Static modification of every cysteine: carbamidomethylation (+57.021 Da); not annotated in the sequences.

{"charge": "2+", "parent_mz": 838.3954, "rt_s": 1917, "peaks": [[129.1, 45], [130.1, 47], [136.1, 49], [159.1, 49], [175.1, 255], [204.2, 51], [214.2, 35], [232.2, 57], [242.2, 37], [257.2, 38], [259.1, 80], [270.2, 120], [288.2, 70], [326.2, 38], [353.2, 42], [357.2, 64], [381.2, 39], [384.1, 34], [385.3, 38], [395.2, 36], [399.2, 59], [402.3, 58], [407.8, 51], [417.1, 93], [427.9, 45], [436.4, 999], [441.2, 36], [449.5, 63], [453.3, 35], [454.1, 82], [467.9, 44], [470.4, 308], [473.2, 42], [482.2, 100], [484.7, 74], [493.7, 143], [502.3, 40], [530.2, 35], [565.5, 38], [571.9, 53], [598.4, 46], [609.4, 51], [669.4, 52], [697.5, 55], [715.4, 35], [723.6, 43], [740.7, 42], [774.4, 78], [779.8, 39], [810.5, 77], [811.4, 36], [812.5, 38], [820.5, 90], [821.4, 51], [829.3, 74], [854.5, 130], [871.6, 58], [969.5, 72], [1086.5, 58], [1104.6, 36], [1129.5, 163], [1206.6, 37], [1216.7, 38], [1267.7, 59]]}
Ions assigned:
* 175.1 = y1+
* 470.4 = y4+
* 407.8 = y7++
* 871.6 = y8+
* 436.4 = y8++
* 493.7 = y9++
* 159.1 = b2+
* 288.2 = b3+
* 417.1 = b4+
* 530.2 = b5+
* 1206.6 = b11+
* 257.2 = y2-NH3+
* 453.3 = y4-NH3+
* 609.4 = y5-NH3+
* 854.5 = y8-NH3+
* 969.5 = y9-NH3+
* 1129.5 = y10-NH3+
* 270.2 = b3-H2O+
* 399.2 = b4-H2O+
* 502.3 = a5+
Interpretation: GTEEICN[+0.9840]GGMRPVVR
Conf.: firm, 99%
PTMs: deamidation on N7; Calculated mass: 1674.7818 Da; Error: -3.3 ppm; Matched intensity: 55%; Protein match: Dual E2 ubiquitin-conjugating enzyme/E3 ubiquitin-protein ligase BIRC6 (BIRC6, Q9NR09); Location: 1231-1245; Residues whose order the peaks leave open: G1-T2, G9-R11, P12-V14

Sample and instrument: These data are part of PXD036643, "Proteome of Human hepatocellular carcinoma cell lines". This one is from Homo sapiens. Recorded for this sample: run type: fraction series; strain: HCCLM3; material: cultured cells; health: hepatocellular carcinoma; medium: DMEM with 10% fetal bovine serum; extract: whole-cell lysate tryptic peptides, high-pH reversed-phase fractionated; fraction: 2. Proteolytic enzyme: trypsin. Run on Q Exactive HF, fragmented with HCD. Fragments were measured at unit resolution, so match them within 0.5 m/z.